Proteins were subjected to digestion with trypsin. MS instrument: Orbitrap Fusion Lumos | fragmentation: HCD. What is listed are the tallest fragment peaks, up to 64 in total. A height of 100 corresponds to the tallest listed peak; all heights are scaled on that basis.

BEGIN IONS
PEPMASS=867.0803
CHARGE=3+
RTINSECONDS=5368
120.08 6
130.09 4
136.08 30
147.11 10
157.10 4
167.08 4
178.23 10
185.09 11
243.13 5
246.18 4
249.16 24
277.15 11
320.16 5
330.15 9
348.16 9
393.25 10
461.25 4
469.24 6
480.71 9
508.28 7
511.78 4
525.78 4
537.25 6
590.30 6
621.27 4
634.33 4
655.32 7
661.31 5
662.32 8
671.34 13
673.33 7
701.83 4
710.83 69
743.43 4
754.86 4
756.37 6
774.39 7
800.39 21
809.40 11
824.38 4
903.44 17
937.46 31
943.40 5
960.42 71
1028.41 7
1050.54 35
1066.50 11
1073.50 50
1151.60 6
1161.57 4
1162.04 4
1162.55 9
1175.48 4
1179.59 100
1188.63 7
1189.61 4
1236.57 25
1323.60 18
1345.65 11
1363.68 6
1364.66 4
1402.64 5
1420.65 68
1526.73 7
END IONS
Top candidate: LYFTHFQLEPSYLC[+57.0215]EYDFVK
Confidence: 99%
Not ruled out: none found
Modified residues: carbamidomethylation on C14 | Molecular formula: C125H171N25O34S | Theoretical neutral mass: 2598.2141 Da | Mass error: +1.9 ppm | Bonds covered: 16 of 19 | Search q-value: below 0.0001
Peak assignments:
1179.59: b9
960.42: y7
710.83: y11++
1420.65: y11
1073.50: y8
1050.54: b8
937.46: b7
136.08: Y immonium
1236.57: y9
249.16: a2
800.39: y6
1323.60: y10
671.34: y5
809.40: b6
277.15: b2
1345.65: b11-H2O
185.09: internal PS
393.25: y3
147.11: y1
1162.55: b9-NH3
480.71: y7++
348.16: internal PSY
330.15: internal PSY-H2O
662.32: b5
1526.73: b12
673.33: b11-H2O++
508.28: y4
537.25: y8++
1363.68: b11
469.24: b7++
120.08: F immonium
590.30: b9++
1151.60: a9
243.13: internal LE
1402.64: y11-H2O
167.08: internal PS-H2O
1162.04: y18++
701.83: y11-H2O++
1161.57: b9-H2O
754.86: b12-H2O++
157.10: internal PS-CO
525.78: b8++
246.18: y2
130.09: y1-NH3
634.33: a5
621.27: internal PSYLC[+57.0215]